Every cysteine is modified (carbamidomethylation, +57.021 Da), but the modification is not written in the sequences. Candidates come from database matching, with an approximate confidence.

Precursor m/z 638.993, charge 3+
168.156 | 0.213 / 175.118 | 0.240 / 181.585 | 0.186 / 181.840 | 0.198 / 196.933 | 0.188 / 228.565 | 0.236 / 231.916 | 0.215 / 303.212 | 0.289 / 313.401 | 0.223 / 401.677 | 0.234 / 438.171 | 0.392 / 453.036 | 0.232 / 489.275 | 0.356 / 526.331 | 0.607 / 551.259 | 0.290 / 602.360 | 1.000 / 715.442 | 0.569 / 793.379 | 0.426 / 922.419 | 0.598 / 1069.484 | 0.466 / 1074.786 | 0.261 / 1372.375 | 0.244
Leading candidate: DANHLIEEFMLLAN[Deamidated]RK
Chance of being right: 75%
Competing matches: DANHLIEEFMLLANR[Deamidated]K (10%)
From protein: Ribonuclease R (rnr, A5FL71)
Residues: 462-477
Precursor neutral mass: 1913.957 Da
Assignments under the best match:
ion	m/z
y2	303.21
b4	438.17
y4	489.28
b5	551.26
y5	602.36
y6	715.44
b7	793.38
b8	922.42
b9	1069.48

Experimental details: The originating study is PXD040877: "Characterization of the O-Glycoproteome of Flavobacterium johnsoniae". Sample from Flavobacterium johnsoniae UW101. Experimental condition: strain: UW101; material: soluble fraction; extract: SDS-PAGE gel bands, trypsin digest. For digestion, trypsin was used. The spectra were recorded on Orbitrap Fusion Lumos.